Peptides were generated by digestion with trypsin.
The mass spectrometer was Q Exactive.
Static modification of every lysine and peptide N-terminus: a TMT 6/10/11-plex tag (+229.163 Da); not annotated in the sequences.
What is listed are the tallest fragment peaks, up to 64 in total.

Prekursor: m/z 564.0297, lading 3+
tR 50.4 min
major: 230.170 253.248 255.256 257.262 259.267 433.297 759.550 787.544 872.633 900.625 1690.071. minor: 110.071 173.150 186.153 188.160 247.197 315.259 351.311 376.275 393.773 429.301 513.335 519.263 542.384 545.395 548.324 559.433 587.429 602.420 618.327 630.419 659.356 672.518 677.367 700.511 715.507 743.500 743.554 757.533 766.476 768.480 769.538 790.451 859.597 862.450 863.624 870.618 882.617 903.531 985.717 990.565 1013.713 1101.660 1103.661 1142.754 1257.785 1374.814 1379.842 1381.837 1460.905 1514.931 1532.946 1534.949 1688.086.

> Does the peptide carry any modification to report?
No, there is none to report.

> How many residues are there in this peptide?
9 residues in total.

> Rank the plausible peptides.
KLSILEDGK (99%)

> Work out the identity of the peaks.
376.275 y(1), 433.297 y(2), 548.324 y(3), 677.367 y(4), 790.451 y(5), 903.531 y(6), 990.565 y(7), 587.429 b(1), 700.511 b(2), 787.544 b(3), 900.625 b(4), 1013.713 b(5), 1142.754 b(6), 1257.785 b(7), 659.356 y(4)-H2O, 769.538 b(3)-H2O, 882.617 b(4)-H2O, 559.433 a(1), 672.518 a(2), 759.550 a(3), 872.633 a(4), 985.717 a(5), 1690.071 p, 230.170 whole tag

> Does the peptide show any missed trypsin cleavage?
1 skipped, after K1.

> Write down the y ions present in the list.
y1, y2, y3, y4, y5, y6 and y7.

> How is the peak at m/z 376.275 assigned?
The identity of the m/z 376.275 peak is y(1): the last residue (K), charge 1+.